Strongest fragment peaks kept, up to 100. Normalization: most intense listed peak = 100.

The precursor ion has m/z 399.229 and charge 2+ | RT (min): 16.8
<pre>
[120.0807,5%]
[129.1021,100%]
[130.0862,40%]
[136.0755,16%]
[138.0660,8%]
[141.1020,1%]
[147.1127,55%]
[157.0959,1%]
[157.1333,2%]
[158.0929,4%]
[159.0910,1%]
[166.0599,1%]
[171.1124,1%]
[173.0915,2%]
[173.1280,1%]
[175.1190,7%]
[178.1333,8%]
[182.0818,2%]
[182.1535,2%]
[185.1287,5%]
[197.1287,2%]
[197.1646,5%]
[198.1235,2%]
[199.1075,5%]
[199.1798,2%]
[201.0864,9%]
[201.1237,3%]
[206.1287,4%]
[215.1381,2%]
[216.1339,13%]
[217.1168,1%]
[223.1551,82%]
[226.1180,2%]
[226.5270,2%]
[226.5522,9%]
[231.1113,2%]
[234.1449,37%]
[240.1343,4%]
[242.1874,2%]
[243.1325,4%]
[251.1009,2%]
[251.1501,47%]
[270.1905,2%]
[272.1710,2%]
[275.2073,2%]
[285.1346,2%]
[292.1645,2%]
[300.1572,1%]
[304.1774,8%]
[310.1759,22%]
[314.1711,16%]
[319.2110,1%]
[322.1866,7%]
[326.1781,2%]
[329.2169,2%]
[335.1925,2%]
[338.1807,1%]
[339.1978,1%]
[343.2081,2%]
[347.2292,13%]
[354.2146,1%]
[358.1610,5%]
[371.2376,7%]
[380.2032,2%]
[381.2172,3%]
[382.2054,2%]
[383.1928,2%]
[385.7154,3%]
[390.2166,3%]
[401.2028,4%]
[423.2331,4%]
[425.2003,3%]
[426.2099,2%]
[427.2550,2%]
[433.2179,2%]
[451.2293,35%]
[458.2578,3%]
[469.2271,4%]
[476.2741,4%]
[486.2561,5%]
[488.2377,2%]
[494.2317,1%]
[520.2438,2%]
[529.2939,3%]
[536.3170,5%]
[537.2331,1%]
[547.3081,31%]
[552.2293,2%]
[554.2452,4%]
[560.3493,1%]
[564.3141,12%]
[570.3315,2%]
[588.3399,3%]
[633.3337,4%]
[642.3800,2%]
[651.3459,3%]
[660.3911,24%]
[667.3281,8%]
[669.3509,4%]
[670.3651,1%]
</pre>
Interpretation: HIAELSK
Certainty: secure
Close rivals: nothing close
Explained intensity: 74%; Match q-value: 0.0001; Protein: Cysteine desulfurase (Ferpe_1680, H9UDZ5); Position in protein: 308-314; Residues whose order the peaks leave open: none
Identified fragments:
129.1021  y1-18
223.1551  a2
147.1127  y1
251.1501  b2
130.0862  y1-17
234.1449  y2
451.2293  b4
547.3081  y5
660.3911  y6
314.1711  internal IAE
347.2292  y3
216.1339  y2-18
564.3141  b5
201.0864  internal AE
304.1774  b3-18
322.1866  b3
185.1287  internal IA
536.3170  a5
243.1325  internal EL
423.2331  a4
401.2028  internal AELS
476.2741  y4
633.3337  b6-18
651.3459  b6
201.1237  internal LS
529.2939  y5-18
458.2578  y4-18
433.2179  b4-18
157.1333  internal IA-28
329.2169  y3-18
427.2550  internal IAEL
226.1180  b4(2+)
215.1381  internal EL-28
173.0915  internal AE-28
642.3800  y6-18
326.1781  b6(2+)
217.1168  y2-17
173.1280  internal LS-28

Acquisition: Organism of origin: Fervidobacterium pennivorans DSM 9078. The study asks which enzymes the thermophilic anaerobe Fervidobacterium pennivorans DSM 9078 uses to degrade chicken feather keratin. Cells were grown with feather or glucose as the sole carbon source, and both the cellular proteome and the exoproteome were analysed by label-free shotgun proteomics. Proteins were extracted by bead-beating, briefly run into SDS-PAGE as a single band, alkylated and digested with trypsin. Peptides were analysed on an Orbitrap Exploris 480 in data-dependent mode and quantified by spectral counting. Recorded for this sample: strain: DSM 9078; genome: CP003260. Proteins were cut into peptides with trypsin. Mass spectrometer: Orbitrap Exploris 480.